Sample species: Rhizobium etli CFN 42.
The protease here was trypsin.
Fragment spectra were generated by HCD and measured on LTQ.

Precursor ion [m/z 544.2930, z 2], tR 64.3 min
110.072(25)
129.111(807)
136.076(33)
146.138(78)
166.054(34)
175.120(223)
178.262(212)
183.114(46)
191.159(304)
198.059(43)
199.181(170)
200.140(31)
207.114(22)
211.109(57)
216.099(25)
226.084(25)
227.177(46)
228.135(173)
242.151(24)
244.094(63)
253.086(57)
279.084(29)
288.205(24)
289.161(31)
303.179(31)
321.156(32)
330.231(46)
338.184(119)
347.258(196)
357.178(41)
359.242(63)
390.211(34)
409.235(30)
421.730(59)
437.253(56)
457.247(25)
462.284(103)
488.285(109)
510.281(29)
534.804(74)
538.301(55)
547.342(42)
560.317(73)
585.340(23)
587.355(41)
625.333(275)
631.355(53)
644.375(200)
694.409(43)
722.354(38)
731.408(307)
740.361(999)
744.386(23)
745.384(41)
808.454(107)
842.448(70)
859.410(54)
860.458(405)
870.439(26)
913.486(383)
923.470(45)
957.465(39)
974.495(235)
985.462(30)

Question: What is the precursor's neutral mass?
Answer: The m/z less the proton mass (1.00728), all multiplied by 2, is 1086.571 Da.

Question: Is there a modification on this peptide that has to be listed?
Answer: Yes, this peptide has deamidation on Q3.

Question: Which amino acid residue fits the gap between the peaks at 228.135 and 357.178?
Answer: Difference 129.043, in line with glutamine (Q) with deamidation (residue mass 129.043).

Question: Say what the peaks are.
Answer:
175.120	y1 +R
288.205	y2 +L
359.242	y3 +A
488.285	y4 +E
587.355	y5 +V
644.375	y6 +G
731.408	y7 +S
860.458	y8 +Q(+0.98)
974.495	y9 +N
228.135	b2 +IN
357.178	b3 +Q(+0.98)
842.448	y8-H2O
957.465	y9-NH3
211.109	b2-NH3
200.140	a2

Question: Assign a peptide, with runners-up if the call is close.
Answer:
#1 INQ(+0.98)SGVEALR 0.99

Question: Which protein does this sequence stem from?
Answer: Adenine phosphoribosyltransferase 2 (apt2, Q8KKS1), residues 13 to 22.

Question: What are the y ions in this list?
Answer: y1, y2, y3, y4, y5, y6, y7, y8 and y9.

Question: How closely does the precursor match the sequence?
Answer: m/z (calc) = 544.2907; error = +4.1 ppm.

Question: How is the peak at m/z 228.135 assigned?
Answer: The ion b2 accounts for m/z 228.135: the first 2 residues (IN), charge 1+.